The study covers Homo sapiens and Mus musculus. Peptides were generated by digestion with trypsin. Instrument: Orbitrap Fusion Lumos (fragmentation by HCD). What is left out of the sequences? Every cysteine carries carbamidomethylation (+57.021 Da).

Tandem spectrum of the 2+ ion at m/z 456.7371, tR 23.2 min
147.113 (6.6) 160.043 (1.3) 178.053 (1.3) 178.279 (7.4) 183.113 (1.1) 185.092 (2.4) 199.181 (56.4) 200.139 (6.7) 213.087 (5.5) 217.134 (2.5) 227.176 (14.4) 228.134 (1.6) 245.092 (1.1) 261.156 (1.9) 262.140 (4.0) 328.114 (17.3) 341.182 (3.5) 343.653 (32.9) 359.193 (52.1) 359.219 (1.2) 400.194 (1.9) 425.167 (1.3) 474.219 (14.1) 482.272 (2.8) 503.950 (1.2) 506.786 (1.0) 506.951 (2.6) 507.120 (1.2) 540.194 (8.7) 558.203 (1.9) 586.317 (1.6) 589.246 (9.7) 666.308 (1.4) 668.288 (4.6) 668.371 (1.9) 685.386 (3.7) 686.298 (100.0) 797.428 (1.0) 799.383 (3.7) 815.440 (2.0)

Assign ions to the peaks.
147.113: y1 | 262.140: y2 | 359.193: y3 | 474.219: y4 | 589.246: y5 | 686.298: y6 | 343.653: y6++ | 799.383: y7 | 400.194: y7++ | 227.176: b2 | 341.182: y3-H2O | 668.288: y6-H2O | 199.181: a2 | 185.092: internal PD-CO | 213.087: internal PD | 328.114: internal PDD | 425.167: internal PDDP | 540.194: internal PDDPD

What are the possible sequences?
ILPDDPDK, probability 99%